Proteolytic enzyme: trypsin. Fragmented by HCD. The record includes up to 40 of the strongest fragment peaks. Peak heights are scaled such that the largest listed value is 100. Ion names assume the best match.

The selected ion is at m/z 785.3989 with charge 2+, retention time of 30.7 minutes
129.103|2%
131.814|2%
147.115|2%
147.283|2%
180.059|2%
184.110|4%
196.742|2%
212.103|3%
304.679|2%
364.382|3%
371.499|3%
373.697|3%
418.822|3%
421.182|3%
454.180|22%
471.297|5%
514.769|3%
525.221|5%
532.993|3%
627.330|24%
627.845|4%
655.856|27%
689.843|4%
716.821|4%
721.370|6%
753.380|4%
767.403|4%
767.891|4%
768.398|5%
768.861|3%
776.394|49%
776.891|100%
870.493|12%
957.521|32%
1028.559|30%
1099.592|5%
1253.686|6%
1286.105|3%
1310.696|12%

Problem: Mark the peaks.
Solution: y1 147.115 | y4 471.297 | y8 870.493 | y9 957.521 | y10 1028.559 | y11 1099.592 | y13 1253.686 | y13^2 627.330 | y14 1310.696 | y14^2 655.856 | y15^2 721.370 | y1-H2O 129.103 | b5-NH3 454.180 | b6-NH3 525.221 | prec-H2O^2 776.394 | prec-NH3^2 776.891 | internal PN-CO 184.110 | internal PN 212.103

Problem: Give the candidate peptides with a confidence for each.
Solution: QMGPGAASGGERPNLK, probability 0.99

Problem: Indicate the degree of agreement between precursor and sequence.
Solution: With a calculated m/z of 785.3937, the error comes to +6.6 ppm.